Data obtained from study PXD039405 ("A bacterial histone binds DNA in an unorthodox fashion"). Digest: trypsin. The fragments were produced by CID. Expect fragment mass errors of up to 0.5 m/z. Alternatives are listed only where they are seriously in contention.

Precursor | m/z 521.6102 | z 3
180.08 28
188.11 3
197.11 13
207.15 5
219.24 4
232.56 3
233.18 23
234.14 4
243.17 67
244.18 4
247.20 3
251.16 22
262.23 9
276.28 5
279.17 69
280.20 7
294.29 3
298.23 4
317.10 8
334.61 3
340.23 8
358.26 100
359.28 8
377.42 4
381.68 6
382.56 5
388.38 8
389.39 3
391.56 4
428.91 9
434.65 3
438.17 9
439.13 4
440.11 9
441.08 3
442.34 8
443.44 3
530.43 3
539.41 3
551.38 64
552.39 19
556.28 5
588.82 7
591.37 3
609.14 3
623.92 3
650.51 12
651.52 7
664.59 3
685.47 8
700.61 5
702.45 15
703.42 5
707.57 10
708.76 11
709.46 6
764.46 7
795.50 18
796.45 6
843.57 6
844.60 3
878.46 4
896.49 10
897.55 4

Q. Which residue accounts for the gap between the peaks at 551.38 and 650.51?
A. A difference of 99.13 is observed; it matches valine (V), residue mass 99.07.

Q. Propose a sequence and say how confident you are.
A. KAEINENGGVYAGLK [99%]

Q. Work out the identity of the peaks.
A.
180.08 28 ?
188.11 3 ?
197.11 13 ?
207.15 5 ?
219.24 4 ?
232.56 3 ?
233.18 23 ?
234.14 4 ?
243.17 67 ?
244.18 4 ?
247.20 3 ?
251.16 22 ?
262.23 9 ?
276.28 5 y5^2
279.17 69 ?
280.20 7 ?
294.29 3 ?
298.23 4 ?
317.10 8 ?
334.61 3 ?
340.23 8 ?
358.26 100 ?
359.28 8 ?
377.42 4 ?
381.68 6 ?
382.56 5 ?
388.38 8 y4
389.39 3 ?
391.56 4 ?
428.91 9 b8^2
434.65 3 ?
438.17 9 ?
439.13 4 ?
440.11 9 y9^2
441.08 3 ?
442.34 8 b4
443.44 3 ?
530.43 3 ?
539.41 3 b5-NH3
551.38 64 y5
552.39 19 y5 isotope
556.28 5 ?
588.82 7 ?
591.37 3 ?
609.14 3 ?
623.92 3 b12^2
650.51 12 y6
651.52 7 ?
664.59 3 ?
685.47 8 b6
700.61 5 ?
702.45 15 ?
703.42 5 ?
707.57 10 y7
708.76 11 ?
709.46 6 ?
764.46 7 y8
795.50 18 ?
796.45 6 ?
843.57 6 ?
844.60 3 ?
878.46 4 ?
896.49 10 b9-NH3
897.55 4 b9-NH3 isotope

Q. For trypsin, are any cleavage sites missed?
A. Yes: after K1 (1 in all).